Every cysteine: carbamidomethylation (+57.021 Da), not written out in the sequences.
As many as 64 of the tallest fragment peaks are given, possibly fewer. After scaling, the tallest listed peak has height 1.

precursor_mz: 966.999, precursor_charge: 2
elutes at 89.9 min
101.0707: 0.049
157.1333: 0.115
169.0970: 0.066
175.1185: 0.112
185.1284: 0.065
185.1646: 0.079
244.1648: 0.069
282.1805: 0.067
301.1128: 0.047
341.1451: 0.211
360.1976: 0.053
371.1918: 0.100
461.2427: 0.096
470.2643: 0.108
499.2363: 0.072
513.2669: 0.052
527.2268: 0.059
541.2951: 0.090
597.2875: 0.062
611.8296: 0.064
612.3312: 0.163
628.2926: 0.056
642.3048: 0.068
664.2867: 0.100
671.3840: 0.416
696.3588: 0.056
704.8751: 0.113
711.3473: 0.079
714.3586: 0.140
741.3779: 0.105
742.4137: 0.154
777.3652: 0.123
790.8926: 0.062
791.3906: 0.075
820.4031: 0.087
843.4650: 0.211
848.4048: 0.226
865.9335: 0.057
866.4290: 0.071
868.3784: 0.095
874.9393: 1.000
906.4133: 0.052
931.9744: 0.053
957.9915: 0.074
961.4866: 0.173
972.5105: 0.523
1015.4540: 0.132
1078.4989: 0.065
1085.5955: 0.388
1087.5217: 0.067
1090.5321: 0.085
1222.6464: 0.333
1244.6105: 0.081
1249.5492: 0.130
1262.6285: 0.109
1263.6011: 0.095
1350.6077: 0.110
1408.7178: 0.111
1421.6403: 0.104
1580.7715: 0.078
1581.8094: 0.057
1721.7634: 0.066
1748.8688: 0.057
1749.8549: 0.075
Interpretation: ALPAGDWHIETAPLTANR
Probability correct: 0.99
Modifications: none | Elemental formula: C86H133N25O26 | Calculated mass: 1931.9854 Da | Explained intensity: 69% | Backbone bonds with an ion: 13 of 17 | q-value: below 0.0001 | Order taken from the database: A1-L2, G5-D6, P13-L14, A16-N17
Assigned peaks: 175.12 (y1), 360.20 (y3), 461.24 (y4), 671.38 (y6), 742.41 (y7), 843.47 (y8), 972.51 (y9), 1085.60 (y10), 1222.65 (y11), 611.83 (y11++), 1408.72 (y12), 704.88 (y12++), 1580.77 (y14), 790.89 (y14++), 1748.87 (y16), 874.94 (y16++), 185.13 (b2), 282.18 (b3), 711.35 (b7), 848.40 (b8), 961.49 (b9), 1090.53 (b10), 1262.63 (b12), 696.36 (y12-NH3++), 865.93 (y16-H2O++), 866.43 (y16-NH3++), 1244.61 (b12-H2O), 157.13 (a2), 820.40 (a8), 957.99 (p-H2O++), 169.10 (int. PA), 341.15 (int. PAGD), 527.23 (int. PAGDW), 664.29 (int. PAGDWH), 791.39 (y14++ 13C)

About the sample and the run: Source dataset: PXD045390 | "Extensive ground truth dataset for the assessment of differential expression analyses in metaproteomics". Digested with trypsin. Spectra were recorded on Orbitrap Exploris 480 using HCD fragmentation.